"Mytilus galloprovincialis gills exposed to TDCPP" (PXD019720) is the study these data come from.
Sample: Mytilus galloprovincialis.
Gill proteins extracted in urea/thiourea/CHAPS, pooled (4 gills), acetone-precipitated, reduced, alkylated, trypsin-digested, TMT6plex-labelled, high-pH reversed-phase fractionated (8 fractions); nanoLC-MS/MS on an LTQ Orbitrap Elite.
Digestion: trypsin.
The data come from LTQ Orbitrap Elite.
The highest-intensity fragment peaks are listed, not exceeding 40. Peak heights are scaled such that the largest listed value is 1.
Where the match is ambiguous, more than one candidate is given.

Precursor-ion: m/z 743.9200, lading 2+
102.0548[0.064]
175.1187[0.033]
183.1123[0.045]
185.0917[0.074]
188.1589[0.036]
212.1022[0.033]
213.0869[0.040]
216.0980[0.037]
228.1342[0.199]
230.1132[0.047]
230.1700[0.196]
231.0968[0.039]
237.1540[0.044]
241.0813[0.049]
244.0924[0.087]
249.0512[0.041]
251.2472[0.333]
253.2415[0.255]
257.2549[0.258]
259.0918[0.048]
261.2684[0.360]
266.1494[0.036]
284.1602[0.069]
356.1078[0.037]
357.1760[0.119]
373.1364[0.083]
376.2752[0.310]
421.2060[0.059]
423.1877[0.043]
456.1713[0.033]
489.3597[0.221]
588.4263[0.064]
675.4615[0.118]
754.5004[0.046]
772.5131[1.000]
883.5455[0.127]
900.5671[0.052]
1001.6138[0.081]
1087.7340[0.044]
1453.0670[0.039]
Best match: LNEETQPSVLK[TMT6plex], probability 0.99
Modifications: a TMT 6/10/11-plex tag on K11; Explained intensity: 66%; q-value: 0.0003; Neutral mass: 1485.825 Da; Residues whose order the peaks leave open: L1-N2
Interpreted peaks:
102.0548[0.064] immonium E
175.1187[0.033] none
183.1123[0.045] none
185.0917[0.074] internal-PS
188.1589[0.036] none
212.1022[0.033] internal-TQ-H2O
213.0869[0.040] internal-ET-H2O
216.0980[0.037] internal-NE-CO
228.1342[0.199] b2
230.1132[0.047] internal-TQ
230.1700[0.196] intact tag
231.0968[0.039] internal-ET
237.1540[0.044] none
241.0813[0.049] internal-EE-H2O
244.0924[0.087] internal-NE
249.0512[0.041] none
251.2472[0.333] none
253.2415[0.255] none
257.2549[0.258] none
259.0918[0.048] internal-EE
261.2684[0.360] none
266.1494[0.036] internal-PSV-H2O
284.1602[0.069] internal-PSV
356.1078[0.037] none
357.1760[0.119] b3
373.1364[0.083] internal-NEE
376.2752[0.310] y1
421.2060[0.059] none
423.1877[0.043] none
456.1713[0.033] none
489.3597[0.221] y2
588.4263[0.064] y3
675.4615[0.118] y4
754.5004[0.046] y5-H2O
772.5131[1.000] y5
883.5455[0.127] y6-NH3
900.5671[0.052] y6
1001.6138[0.081] y7
1087.7340[0.044] none
1453.0670[0.039] none